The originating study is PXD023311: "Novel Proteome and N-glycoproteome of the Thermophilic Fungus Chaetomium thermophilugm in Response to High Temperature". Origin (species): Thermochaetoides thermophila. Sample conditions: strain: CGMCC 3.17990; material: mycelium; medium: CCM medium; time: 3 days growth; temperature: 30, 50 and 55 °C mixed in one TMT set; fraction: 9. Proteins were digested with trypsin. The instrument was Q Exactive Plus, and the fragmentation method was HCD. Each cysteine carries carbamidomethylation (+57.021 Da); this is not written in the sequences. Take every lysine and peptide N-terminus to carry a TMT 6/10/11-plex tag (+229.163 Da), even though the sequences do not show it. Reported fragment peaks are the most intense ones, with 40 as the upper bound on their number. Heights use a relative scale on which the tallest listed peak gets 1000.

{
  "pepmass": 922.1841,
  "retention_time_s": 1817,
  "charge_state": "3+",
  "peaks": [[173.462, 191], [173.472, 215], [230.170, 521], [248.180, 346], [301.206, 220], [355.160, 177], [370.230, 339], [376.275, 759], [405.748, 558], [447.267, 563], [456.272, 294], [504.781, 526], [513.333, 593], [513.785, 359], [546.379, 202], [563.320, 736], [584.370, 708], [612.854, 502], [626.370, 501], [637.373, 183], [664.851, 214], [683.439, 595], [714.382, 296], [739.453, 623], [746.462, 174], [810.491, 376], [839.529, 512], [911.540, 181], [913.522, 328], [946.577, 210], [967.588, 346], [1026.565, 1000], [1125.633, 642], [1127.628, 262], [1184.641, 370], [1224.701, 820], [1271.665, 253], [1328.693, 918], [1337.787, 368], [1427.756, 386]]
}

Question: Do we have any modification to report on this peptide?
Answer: No, there is none to report.

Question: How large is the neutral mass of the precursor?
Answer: Neutral mass: 2763.530 Da; formula: (m/z − 1.00728) × 3.

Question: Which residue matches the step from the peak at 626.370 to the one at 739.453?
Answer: The two peaks differ by 113.083; this matches leucine or isoleucine (L/I), residue mass 113.084.

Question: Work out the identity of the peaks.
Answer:
376.275  y1
513.333  y2
584.370  y3
683.439  y4
839.529  y6
967.588  y8
1184.641  y10
1271.665  y11
1328.693  y12
664.851  y12^2+
1427.756  y13
714.382  y13^2+
301.206  b1
626.370  b4
739.453  b5
810.491  b6
911.540  b7
1026.565  b8
1125.633  b9
1224.701  b10
1337.787  b11
230.170  whole tag

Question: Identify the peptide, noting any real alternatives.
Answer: APVEIATDVVIVGSGCGAGVVAHK - very strong

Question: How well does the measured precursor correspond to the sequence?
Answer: We calculate m/z 922.1859, so the error is -2.0 ppm.

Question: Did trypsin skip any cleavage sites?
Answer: No missed sites.

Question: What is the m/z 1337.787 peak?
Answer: m/z 1337.787, ion b11, the first 11 residues (APVEIATDVVI), charge 1+.